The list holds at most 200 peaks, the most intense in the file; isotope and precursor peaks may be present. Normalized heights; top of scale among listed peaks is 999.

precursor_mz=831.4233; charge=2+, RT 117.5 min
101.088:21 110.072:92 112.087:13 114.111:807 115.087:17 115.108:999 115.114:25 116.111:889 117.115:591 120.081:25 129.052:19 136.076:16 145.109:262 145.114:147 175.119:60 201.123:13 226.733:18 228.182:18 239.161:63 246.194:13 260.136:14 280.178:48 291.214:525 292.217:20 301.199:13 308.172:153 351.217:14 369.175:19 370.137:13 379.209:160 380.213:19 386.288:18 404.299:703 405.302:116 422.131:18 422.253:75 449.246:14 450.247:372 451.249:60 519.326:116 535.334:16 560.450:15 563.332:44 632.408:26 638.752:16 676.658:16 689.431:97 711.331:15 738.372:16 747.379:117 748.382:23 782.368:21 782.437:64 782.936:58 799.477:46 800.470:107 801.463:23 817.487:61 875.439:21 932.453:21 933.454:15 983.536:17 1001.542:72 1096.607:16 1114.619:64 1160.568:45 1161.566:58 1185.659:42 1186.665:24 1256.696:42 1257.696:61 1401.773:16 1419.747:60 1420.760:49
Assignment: [iTRAQ4plex]-YAALS[Phospho]DQGLDIK[iTRAQ4plex]
Confidence in the match: almost certain, 99%
Modifications: an iTRAQ 4-plex tag on the N-terminus, phosphorylation on S5 and an iTRAQ 4-plex tag on K12
Precursor mass error: +0.2 ppm
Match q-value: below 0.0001
Taxon: Mus musculus
Precursor neutral mass: 1660.832 Da
Order taken from the database: S5-D6
Assigned peaks:
ion	m/z
reporter ion	114.111
reporter ion	115.108
reporter ion	115.114
reporter ion	116.111
reporter ion	117.115
imm Y	136.076
intact tag	145.109
a1	280.178
y1	291.214
y1 13C	292.217
b1	308.172
a2	351.217
b2	379.209
b2 13C	380.213
y2-H2O	386.288
y2	404.299
y2 13C	405.302
a3	422.253
b3	450.247
b3 13C	451.249
y3	519.326
a4	535.334
b4	563.332
y4	632.408
y5	689.431
b6-H3PO4	747.379
b6-H3PO4 13C	748.382
precursor-H3PO4(2+)	782.437
precursor-H3PO4(2+) 13C	782.936
y6-H2O	799.477
y6-NH3	800.470
y6	817.487
b7-H3PO4	875.439
b8-H3PO4	932.453
b8-H3PO4 13C	933.454
y8-H3PO4	1001.542
y9-H3PO4	1114.619
b10-H3PO4	1160.568
b10-H3PO4 13C	1161.566
y10-H3PO4	1185.659
y10-H3PO4 13C	1186.665
y11-H3PO4	1256.696
y11-H3PO4 13C	1257.696

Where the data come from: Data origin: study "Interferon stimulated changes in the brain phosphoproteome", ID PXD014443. Source species: Mus musculus. Sample details: material: primary astrocytes; extract: singly phosphorylated peptides; fraction: 2. Proteolysis: trypsin. The instrument in this experiment was Q Exactive.